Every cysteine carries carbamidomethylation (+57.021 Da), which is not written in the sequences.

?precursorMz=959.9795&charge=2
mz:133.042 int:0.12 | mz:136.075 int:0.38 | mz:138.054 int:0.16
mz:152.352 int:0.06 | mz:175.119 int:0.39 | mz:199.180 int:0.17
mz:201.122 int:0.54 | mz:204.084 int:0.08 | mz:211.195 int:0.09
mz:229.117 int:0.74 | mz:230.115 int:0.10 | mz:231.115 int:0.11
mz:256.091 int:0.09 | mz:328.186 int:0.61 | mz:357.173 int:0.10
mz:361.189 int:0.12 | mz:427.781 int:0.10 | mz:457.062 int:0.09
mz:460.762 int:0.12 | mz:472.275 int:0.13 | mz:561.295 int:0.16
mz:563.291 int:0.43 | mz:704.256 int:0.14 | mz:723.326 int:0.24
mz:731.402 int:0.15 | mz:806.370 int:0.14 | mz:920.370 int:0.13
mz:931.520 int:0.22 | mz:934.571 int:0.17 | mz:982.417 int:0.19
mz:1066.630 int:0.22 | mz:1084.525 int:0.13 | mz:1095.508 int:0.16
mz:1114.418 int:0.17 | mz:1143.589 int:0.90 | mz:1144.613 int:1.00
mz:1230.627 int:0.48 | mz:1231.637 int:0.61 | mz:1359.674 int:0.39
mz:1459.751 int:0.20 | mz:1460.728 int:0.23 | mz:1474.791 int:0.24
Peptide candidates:
* DIVMTQ[Deamidated]SPDSLAVSLGER [0.95]
PTMs: deamidation on Q6; Molecular formula: C80H135N21O31S; Monoisotopic mass: 1917.9354 Da; Precursor mass error: +4.7 ppm; Backbone bonds with an ion: 10 of 17; Protein's organism: Homo sapiens; Observed mass: 1917.944 Da
Labelled peaks: 175.119 [y1], 201.122 [a2], 229.117 [b2], 231.115 [VM internal], 328.186 [b3], 561.295 [y5], 563.291 [y11-H2O++], 731.402 [y7], 931.520 [y9], 1143.589 [y11], 1230.627 [y12], 1231.637 [y12 iso1], 1359.674 [y13], 1460.728 [y14]

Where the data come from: Sample from Homo sapiens. The sample: material: urine; method: MStern blot, Q Exactive, 75 min gradient, DDA. Ions fragmented via HCD.